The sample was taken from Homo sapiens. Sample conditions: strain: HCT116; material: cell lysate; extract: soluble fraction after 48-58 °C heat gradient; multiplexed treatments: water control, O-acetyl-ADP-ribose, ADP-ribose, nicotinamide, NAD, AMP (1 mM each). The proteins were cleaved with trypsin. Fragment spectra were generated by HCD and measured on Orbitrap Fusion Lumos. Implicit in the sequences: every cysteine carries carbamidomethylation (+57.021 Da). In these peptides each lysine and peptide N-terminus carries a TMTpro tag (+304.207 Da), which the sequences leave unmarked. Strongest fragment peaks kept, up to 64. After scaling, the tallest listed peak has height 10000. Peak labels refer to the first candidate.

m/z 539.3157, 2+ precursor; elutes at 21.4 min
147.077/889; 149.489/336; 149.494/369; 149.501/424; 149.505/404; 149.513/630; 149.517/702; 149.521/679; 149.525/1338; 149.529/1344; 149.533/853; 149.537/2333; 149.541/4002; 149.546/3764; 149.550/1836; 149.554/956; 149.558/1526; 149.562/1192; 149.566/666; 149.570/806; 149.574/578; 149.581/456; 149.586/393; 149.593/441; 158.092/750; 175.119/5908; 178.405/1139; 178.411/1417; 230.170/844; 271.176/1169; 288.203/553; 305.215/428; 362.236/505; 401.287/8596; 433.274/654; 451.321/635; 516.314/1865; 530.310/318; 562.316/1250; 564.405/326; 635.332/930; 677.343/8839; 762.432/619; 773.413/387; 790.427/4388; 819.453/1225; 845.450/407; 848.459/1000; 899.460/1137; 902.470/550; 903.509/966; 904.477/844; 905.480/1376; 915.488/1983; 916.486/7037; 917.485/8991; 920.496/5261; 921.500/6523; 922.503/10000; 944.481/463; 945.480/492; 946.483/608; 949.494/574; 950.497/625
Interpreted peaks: 175.119 is y1 +R, 288.203 is y2 +L, 401.287 is y3 +L, 516.314 is y4 +D, 362.236 is b1 +G, 433.274 is b2 +A, 562.316 is b3 +E, 677.343 is b4 +D, 790.427 is b5 +L, 903.509 is b6 +L, 158.092 is y1-NH3, 271.176 is y2-NH3, 762.432 is a5, 530.310 is parent-H2O++, 305.215 is tag ion
Candidate: GAEDLLR
How sure: 99%
Mods: only the fixed ones
Calculated monoisotopic mass: 1076.6151 Da
Mass error: +1.7 ppm
Intensity explained: 31%
Cleavages seen: 6 of 6
Stretches of unproven order: none